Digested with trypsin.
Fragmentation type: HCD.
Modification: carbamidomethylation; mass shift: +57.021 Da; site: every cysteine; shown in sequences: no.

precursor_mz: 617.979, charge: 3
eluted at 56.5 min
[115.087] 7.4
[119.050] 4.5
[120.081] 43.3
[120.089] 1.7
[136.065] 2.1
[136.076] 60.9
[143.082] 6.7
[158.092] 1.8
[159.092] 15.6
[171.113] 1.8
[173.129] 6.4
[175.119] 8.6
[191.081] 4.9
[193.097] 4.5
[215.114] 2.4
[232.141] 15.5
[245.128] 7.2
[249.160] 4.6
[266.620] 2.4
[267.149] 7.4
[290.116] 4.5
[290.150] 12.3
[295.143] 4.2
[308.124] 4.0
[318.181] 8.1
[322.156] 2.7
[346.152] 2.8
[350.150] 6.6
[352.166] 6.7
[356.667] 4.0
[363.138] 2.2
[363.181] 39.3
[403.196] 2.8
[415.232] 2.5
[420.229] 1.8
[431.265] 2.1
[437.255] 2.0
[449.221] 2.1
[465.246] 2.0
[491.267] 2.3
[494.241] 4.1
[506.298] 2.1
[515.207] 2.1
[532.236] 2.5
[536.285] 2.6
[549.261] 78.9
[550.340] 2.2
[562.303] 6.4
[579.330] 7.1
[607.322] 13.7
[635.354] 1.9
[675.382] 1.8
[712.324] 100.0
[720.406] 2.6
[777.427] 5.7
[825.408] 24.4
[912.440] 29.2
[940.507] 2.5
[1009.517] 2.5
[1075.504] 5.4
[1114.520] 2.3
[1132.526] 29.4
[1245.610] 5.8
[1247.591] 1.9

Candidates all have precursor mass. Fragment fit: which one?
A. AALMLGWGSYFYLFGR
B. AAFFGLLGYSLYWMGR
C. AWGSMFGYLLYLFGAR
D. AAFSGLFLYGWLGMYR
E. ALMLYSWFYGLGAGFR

Answer: B
b and y ions matched to peaks: 3 for A, 17 for B, 1 for C, 4 for D and 1 for E.

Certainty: confident
Fragment assignments: 175.119 y1 | 232.141 y2 | 363.181 y3 | 549.261 y4 | 712.324 y5 | 356.667 y5(2+) | 825.408 y6 | 912.440 y7 | 1075.504 y8 | 1132.526 y9 | 1245.610 y10 | 143.082 b2 | 290.150 b3 | 494.241 b5 | 607.322 b6 | 720.406 b7 | 777.427 b8 | 158.092 y1-NH3 | 215.114 y2-NH3 | 346.152 y3-NH3 | 532.236 y4-NH3 | 266.620 y4-NH3(2+) | 1114.520 y9-H2O | 1009.517 b10-H2O | 115.087 a2 | 579.330 a6 | 171.113 GL internal | 267.149 FF-CO internal | 290.116 GYS-H2O internal | 295.143 FF internal | 308.124 GYS internal | 318.181 FGL internal | 322.156 YW-CO internal | 350.150 YW internal | 352.166 FFG internal | 431.265 FGLL internal | 120.081 Imm-F | 136.076 Imm-Y | 159.092 Imm-W